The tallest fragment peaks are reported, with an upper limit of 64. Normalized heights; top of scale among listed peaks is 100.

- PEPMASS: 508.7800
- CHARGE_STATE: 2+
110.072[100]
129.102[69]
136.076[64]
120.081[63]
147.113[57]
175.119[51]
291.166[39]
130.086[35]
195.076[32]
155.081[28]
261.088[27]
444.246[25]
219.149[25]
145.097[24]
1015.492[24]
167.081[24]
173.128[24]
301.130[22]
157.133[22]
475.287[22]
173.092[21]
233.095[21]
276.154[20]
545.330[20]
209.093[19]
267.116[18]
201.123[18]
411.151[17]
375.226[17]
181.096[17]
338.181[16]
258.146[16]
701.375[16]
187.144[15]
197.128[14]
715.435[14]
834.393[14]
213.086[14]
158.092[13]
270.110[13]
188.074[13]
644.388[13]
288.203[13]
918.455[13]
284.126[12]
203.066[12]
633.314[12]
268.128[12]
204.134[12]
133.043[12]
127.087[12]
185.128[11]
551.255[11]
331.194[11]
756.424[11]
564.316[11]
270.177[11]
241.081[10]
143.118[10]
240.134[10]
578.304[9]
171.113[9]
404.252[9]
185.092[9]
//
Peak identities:
y1 +K: 147.113
y2 +E: 276.154
y3 +V: 375.226
y5 +GI: 545.330
y7 +AV: 715.435
b2 +AT: 173.092
y1-H2O: 129.102
y1-NH3: 130.086
y2-H2O: 258.146
b2-H2O: 155.081
b3-H2O: 284.126
a2: 145.097
Top hit: ATEAVGIVEK (prob. 0.90)
Error: -9.4 ppm; Share of listed intensity explained: 24%; Termini: one end was not made by the enzyme; Stretches of unproven order: A1-T2, A4-V5, G6-I7

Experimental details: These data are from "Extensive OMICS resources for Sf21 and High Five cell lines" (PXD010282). The study's record names Spodoptera frugiperda and Trichoplusia ni. Experimental condition: strain: Sf21; material: cells; extract: tryptic peptides, high pH reversed-phase prefractionated; method: MaxQuant Andromeda peak list, HCD FTMS. Cleavage enzyme: trypsin. Note that fragments of known charge are reported as if singly charged.